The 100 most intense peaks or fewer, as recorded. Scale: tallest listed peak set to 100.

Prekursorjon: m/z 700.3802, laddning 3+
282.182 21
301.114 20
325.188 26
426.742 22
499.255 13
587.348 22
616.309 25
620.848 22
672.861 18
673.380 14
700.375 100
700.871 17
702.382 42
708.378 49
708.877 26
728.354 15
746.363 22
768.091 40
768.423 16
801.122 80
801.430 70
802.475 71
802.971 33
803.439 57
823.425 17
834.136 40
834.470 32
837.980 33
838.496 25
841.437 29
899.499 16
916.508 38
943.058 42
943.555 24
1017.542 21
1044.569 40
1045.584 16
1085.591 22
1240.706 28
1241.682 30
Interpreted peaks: 803.439 = y7; 702.382 = y6; 1044.569 = y9; 916.508 = y8; 841.437 = b8-H2O; 1240.706 = y11; 325.188 = internal PVQ; 587.348 = y5; 746.363 = b7; 620.848 = y11 2+; 899.499 = y8-NH3; 728.354 = b7-H2O
Candidate: TTTDVDLLPVQLTDALLDR
How sure: 0.90
Monoisotopic mass: 2098.1158 Da
Precursor error: +1.4 ppm
Intensity explained: 28%
Backbone bonds with an ion: 7 of 18
Neutral mass: 2098.119 Da

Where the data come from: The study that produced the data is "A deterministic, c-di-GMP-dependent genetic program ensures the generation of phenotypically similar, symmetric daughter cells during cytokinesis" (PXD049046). The sample analysed here came from Myxococcus xanthus. Experimental condition: material: cells; treatment: biotin 100 µM and cephalexin 35 µg/ml; time: 4 h; medium: 1% CTT liquid medium; extract: streptavidin enrichment of biotinylated proteins, on-bead tryptic digest. The proteins had been digested by trypsin. Recorded with HCD fragmentation (instrument: Orbitrap Exploris 480).